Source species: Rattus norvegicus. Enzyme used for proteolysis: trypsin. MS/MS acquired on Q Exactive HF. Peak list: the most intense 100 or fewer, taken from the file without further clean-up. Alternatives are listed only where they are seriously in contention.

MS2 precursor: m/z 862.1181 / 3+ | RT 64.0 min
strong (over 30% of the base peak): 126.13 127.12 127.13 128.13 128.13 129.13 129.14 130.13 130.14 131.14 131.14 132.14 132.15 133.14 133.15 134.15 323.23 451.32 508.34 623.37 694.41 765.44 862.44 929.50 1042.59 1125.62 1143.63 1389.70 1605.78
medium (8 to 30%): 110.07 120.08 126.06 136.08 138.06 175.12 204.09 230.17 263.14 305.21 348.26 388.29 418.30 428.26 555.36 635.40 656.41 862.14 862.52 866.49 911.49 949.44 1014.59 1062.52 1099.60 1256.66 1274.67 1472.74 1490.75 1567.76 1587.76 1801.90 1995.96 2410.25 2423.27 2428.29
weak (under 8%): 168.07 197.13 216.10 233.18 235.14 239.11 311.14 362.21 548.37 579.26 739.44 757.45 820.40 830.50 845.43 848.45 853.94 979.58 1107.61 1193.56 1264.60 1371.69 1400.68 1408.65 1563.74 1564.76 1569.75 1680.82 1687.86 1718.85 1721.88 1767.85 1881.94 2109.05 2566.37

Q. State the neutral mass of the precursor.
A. Using (m/z − 1.00728) × 3, the mass is 2583.332 Da.

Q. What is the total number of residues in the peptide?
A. 19 residues in total.

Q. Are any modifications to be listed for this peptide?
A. Yes, the peptide carries a TMTpro tag on the N-terminus, deamidation on N17 and a TMTpro tag on K19.

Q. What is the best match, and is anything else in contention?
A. [TMTpro]-LHTTGDLTMDTDLTAAN[Deamidated]GK[TMTpro]
Estimated confidence: confident

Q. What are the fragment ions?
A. 451.32 y1 +K[TMTpro], 508.34 y2 +G, 623.37 y3 +N[Deamidated], 694.41 y4 +A, 765.44 y5 +A, 866.49 y6 +T, 979.58 y7 +L, 418.30 b1 +[TMTpro]-L, 555.36 b2 +H, 656.41 b3 +T, 757.45 b4 +T, 929.50 b6 +GD, 1042.59 b7 +L, 1143.63 b8 +T, 1274.67 b9 +M, 1389.70 b10 +D, 1490.75 b11 +T, 1605.78 b12 +D, 1718.85 b13 +L, 739.44 b4-H2O, 911.49 b6-H2O, 1125.62 b8-H2O, 1256.66 b9-H2O, 1371.69 b10-H2O, 1472.74 b11-H2O, 1587.76 b12-H2O, 1801.90 b14-H2O, 1014.59 a7, 239.11 internal HT, 110.07 immonium H, 305.21 whole tag, 126.13 tag reporter, 127.12 tag reporter, 127.13 tag reporter, 128.13 tag reporter, 128.13 tag reporter, 129.13 tag reporter, 129.14 tag reporter, 130.13 tag reporter, 130.14 tag reporter, 131.14 tag reporter, 131.14 tag reporter, 132.14 tag reporter, 132.15 tag reporter, 133.14 tag reporter, 133.15 tag reporter, 134.15 tag reporter